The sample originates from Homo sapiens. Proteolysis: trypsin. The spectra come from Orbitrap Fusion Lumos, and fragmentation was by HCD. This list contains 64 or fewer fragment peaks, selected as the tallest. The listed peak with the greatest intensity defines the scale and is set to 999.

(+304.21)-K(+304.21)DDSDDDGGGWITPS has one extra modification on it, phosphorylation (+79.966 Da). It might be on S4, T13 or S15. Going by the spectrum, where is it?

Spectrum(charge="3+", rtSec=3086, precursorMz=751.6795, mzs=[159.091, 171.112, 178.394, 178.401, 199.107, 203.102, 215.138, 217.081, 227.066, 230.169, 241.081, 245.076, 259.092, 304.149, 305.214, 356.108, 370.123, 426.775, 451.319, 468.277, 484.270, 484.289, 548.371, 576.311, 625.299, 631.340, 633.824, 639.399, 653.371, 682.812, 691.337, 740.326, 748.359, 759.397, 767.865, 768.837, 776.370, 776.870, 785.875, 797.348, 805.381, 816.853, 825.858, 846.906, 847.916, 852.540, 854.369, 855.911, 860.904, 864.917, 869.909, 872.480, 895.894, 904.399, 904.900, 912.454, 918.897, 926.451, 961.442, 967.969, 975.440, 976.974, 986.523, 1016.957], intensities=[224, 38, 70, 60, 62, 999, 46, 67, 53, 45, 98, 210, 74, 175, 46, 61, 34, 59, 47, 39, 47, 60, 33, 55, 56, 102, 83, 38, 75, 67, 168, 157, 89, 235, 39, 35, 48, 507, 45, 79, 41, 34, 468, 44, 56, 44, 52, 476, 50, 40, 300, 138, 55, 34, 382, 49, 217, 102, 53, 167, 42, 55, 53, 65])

Judged by y3 at 304.149, b10 2+ at 825.858 and b11 2+ at 918.897, the fit is to S4 and not to T13. Judged by y2 at 203.102, b10 2+ at 825.858 and b11 2+ at 918.897, the fit is to S4 and not to S15. With the modification at S4, the peptide reads (+304.21)-K(+304.21)DDS(+79.97)DDDGGGWITPS.

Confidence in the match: 99%
Fragment annotation:
- 159.09: Imm-W
- 171.11: TP-CO internal
- 199.11: TP internal
- 203.10: y2
- 215.14: IT internal
- 304.15: y3
- 305.21: cleaved tag
- 426.78: b2 2+
- 484.29: b3 2+
- 576.31: b5-H3PO4 2+
- 625.30: b5 2+
- 633.82: b6-H3PO4 2+
- 682.81: b6 2+
- 691.34: b7-H3PO4 2+
- 740.33: b7 2+
- 748.36: b9-H3PO4 2+
- 768.84: b8 2+
- 776.87: b10-H3PO4 2+
- 797.35: b9 2+
- 816.85: b10-H2O 2+
- 825.86: b10 2+
- 852.54: b2
- 869.91: b11-H3PO4 2+
- 918.90: b11 2+
- 926.45: b12-H3PO4 2+
- 975.44: b12 2+
- 976.97: b13-H3PO4 2+
- 1016.96: b13-H2O 2+